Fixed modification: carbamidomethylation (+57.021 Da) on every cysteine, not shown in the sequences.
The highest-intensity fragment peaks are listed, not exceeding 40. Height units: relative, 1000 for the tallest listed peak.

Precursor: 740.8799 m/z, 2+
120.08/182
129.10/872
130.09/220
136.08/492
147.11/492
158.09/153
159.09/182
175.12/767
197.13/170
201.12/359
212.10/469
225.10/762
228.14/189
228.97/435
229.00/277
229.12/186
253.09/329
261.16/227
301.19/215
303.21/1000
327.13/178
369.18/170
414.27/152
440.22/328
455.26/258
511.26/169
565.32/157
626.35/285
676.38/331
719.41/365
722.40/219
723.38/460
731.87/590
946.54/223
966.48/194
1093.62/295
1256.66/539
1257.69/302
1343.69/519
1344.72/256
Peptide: HSYFNLTISDKR (0.99)
Modifications: none
Molecular formula: C66H101N19O20
Calculated mass: 1479.7470 Da
Matched intensity: 46%
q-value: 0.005
Order not fixed by the main ion series: N5-L6, T7-D10
Labelled peaks: 120.08 -> F immonium; 136.08 -> Y immonium; 158.09 -> y(1)-NH3; 175.12 -> y(1); 201.12 -> internal-IS; 225.10 -> b(2); 228.14 -> internal-NL; 303.21 -> y(2); 719.41 -> y(6); 731.87 -> precursor-H2O²⁺; 946.54 -> y(8); 1093.62 -> y(9); 1256.66 -> y(10); 1343.69 -> y(11)

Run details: The sample: organism: Metallosphaera javensis and Candidatus Micrarchaeota ARM-1; material: whole cells; treatment: co-culture with symbiont ARM-1. The digest was prepared with trypsin. Fragment spectra were generated by HCD and measured on Orbitrap Exploris 480.